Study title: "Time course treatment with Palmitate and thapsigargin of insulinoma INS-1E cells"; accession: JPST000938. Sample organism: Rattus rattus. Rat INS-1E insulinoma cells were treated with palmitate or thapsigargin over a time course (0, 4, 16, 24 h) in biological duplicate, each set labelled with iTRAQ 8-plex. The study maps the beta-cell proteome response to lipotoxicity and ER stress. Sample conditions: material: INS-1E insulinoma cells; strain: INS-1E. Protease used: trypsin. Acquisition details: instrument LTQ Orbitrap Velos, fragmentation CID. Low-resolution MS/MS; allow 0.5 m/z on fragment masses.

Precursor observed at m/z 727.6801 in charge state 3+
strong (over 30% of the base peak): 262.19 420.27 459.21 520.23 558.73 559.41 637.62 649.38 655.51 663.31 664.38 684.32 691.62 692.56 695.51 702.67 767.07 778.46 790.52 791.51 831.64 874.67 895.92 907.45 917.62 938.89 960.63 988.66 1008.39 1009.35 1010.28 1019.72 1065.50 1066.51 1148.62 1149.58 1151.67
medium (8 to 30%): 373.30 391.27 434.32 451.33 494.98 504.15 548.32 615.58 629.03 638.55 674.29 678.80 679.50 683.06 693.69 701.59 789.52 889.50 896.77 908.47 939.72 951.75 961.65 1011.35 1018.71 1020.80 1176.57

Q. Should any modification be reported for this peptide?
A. Yep: an iTRAQ 8-plex tag on the N-terminus.

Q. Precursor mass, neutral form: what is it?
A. Evaluating 3 × (m/z − 1.00728) gives 2180.018 Da.

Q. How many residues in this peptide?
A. Its length is 16 residues.

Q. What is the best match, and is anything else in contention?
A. [iTRAQ8plex]-ERQAQAQGTEEEEESR
ID confidence: 0.99
Other possibilities: n/a

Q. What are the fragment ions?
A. 262.19: y2, 391.27: y3, 520.23: y4, 649.38: y5, 778.46: y6, 907.45: y7, 1008.39: y8, 1065.50: y9, 874.67: y15²⁺, 434.32: b1, 789.52: b4, 917.62: b5, 988.66: b6, 494.98: b6²⁺, 702.67: b10²⁺, 767.07: b11²⁺, 831.64: b12²⁺, 895.92: b13²⁺, 960.63: b14²⁺, 373.30: y3-H2O, 1176.57: y10-NH3, 629.03: b9-H2O²⁺, 951.75: b14-H2O²⁺, 889.50: y7-H2O or a5, 908.47: y7 isotope, 1066.51: y9 isotope

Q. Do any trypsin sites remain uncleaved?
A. Missed sites: 1, after R2.

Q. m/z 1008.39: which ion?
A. It is y8 at m/z 1008.39: the last 8 residues (TEEEEESR), charge 1+.

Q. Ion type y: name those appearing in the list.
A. y2, y3, y4, y5, y6, y7, y8, y9 and y15.

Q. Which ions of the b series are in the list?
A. b1, b4, b5, b6, b10, b11, b12, b13 and b14.